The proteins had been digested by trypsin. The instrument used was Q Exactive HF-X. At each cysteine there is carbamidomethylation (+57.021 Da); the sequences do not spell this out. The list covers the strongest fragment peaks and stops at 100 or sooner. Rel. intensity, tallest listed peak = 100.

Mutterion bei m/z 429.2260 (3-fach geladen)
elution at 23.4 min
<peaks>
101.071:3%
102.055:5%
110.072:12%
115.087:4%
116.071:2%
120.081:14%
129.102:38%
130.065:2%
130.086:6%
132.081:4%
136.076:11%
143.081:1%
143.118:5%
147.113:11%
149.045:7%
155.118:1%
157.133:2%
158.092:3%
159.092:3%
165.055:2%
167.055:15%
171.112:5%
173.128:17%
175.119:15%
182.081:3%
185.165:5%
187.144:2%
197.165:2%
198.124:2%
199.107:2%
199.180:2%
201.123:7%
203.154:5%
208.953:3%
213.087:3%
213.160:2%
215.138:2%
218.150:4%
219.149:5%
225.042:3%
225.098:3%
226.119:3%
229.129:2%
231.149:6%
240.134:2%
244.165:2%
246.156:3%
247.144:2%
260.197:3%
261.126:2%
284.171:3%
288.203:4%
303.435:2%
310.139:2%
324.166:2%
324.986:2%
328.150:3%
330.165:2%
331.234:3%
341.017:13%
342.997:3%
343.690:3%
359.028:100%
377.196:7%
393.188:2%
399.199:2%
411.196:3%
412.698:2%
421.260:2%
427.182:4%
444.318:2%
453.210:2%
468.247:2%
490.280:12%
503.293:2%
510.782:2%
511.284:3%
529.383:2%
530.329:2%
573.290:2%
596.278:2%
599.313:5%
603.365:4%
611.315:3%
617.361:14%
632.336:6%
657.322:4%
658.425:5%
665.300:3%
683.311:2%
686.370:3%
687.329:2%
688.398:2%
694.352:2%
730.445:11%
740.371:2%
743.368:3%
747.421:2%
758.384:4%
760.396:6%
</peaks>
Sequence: HSVSQGSLLMAR
Assignment confidence: probable
PTMs: none; Elemental formula: C53H92N18O17S; Calculated mass: 1284.6609 Da; Error: -3.6 ppm; Share of listed intensity explained: 14%; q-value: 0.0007; Precursor neutral mass: 1284.656 Da; Order taken from the database: H1-S2
Fragment annotation: 101.071 imm. Q; 110.072 imm. H; 158.092 y1-NH3; 175.119 y1; 225.098 b2; 229.129 y2-NH3; 246.156 y2; 261.126 b5-H2O++; 324.166 b3; 377.196 y3; 393.188 b4-H2O; 411.196 b4; 490.280 y4; 596.278 b6; 603.365 y5; 665.300 b7-H2O; 683.311 b7; 747.421 y7